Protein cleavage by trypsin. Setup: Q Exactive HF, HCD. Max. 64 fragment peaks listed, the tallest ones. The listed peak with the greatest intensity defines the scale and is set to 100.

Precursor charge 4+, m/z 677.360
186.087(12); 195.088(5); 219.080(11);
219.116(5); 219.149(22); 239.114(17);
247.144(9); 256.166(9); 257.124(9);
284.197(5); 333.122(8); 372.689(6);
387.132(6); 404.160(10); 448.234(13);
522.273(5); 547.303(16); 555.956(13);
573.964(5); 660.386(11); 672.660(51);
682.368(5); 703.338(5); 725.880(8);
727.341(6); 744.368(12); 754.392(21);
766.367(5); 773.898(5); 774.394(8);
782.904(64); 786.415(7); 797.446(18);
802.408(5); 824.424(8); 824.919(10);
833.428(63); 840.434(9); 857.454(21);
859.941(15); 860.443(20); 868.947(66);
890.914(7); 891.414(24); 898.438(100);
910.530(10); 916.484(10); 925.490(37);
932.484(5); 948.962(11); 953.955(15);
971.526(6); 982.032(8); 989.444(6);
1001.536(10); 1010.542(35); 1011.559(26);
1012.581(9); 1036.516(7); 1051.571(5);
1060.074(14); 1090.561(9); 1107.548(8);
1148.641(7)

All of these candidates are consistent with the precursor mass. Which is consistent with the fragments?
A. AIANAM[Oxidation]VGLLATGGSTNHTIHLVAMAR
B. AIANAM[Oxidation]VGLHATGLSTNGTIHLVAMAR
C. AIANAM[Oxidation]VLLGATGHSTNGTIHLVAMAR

AIANAM[Oxidation]VGLLATGGSTNHTIHLVAMAR, candidate A.

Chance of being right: 99%
Fragment matches:
y4: 448.234
y5: 547.303
y6: 660.386
y7: 797.446
y8: 910.530
y10: 1148.641
y12 2+: 682.368
y13 2+: 725.880
y14 2+: 754.392
y15 2+: 782.904
y15 3+: 522.273
y16 2+: 833.428
y16 3+: 555.956
y17 2+: 868.947
y18 2+: 925.490
y19 2+: 982.032
y20 2+: 1010.542
y21 2+: 1060.074
b3: 256.166
b8: 744.368
b9: 857.454
y15-H2O 2+: 773.898
y15-NH3 2+: 774.394
y16-H2O 2+: 824.424
y16-NH3 2+: 824.919
y17-H2O 2+: 859.941
y18-H2O 2+: 916.484
y20-H2O 2+: 1001.536
y21-NH3 2+: 1051.571
b8-NH3: 727.341
b9-NH3: 840.434
internal AN: 186.087
internal AM[Oxidation]: 219.080
internal HT: 239.114
internal ANA: 257.124
internal GLL: 284.197
internal NAM[Oxidation]: 333.122
internal ANAM[Oxidation]: 404.160
y17-H2O 2+ isotope: 860.443